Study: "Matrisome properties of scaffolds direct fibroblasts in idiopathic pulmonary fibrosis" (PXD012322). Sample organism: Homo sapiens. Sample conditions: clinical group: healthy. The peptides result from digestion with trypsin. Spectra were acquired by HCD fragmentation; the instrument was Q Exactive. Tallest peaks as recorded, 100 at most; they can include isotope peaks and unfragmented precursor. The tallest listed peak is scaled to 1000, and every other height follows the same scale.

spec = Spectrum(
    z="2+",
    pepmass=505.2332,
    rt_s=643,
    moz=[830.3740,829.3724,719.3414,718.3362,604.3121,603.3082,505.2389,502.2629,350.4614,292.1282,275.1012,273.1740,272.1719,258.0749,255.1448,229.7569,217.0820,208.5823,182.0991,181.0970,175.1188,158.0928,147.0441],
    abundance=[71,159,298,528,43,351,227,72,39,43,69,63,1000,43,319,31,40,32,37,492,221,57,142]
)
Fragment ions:
ion	m/z
y1-NH3	158.0928
y1	175.1188
internal DT	217.0820
y2-NH3	255.1448
y2	272.1719
y2 isotope	273.1740
b2-NH3	275.1012
b2	292.1282
y4	502.2629
y5	603.3082
y5 isotope	604.3121
y6	718.3362
y6 isotope	719.3414
y7-NH3	829.3724
y7-NH3 isotope	830.3740
Best hit: YQDTTEPR, almost certain
PTMs: none; Chemical formula: C42H64N12O17; Monoisotopic mass: 1008.4512 Da; Intensity explained: 76%; Backbone bonds with an ion: 5 of 7; Organism: Homo sapiens; Precursor neutral mass: 1008.452 Da